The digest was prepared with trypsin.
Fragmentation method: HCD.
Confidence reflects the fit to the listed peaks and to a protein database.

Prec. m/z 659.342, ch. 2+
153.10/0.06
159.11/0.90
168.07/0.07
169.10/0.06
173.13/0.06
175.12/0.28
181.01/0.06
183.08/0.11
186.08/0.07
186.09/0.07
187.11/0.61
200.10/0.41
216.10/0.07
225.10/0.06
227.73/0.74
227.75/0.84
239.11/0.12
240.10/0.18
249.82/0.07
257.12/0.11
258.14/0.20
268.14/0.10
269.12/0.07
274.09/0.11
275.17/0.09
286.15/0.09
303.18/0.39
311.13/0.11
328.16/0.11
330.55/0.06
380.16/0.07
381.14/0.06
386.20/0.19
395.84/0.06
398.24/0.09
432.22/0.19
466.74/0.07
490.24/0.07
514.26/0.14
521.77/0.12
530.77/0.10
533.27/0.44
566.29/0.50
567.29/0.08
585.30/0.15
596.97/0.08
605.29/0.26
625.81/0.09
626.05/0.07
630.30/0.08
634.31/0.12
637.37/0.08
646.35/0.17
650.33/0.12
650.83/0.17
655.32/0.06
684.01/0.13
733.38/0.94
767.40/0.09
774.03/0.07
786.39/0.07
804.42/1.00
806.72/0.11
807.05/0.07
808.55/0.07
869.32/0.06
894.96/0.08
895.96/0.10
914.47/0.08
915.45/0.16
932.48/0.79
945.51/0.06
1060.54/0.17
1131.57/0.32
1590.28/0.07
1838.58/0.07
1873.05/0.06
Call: SVAQQASLTEQR
Estimated probability: 99%
Modifications: none
Backbone bonds with an ion: 10 of 11
Precursor neutral mass: 1316.669 Da
Residues whose order the peaks leave open: S1-V2
Peak identities: 159.11 = a2, 169.10 = b2-H2O, 175.12 = y1, 187.11 = b2, 200.10 = int. AQ, 257.12 = int. QQ, 258.14 = b3, 286.15 = y2-NH3, 303.18 = y2, 328.16 = int. AQQ, 386.20 = b4, 432.22 = y3, 466.74 = y8++, 514.26 = b5, 521.77 = y9-H2O++, 530.77 = y9++, 533.27 = y4, 566.29 = y10++, 567.29 = b6-H2O, 585.30 = b6, 646.35 = y5, 650.33 = p-H2O++, 650.83 = p-NH3++, 733.38 = y6, 767.40 = b8-H2O, 804.42 = y7, 914.47 = y8-H2O, 915.45 = y8-NH3, 932.48 = y8, 1060.54 = y9, 1131.57 = y10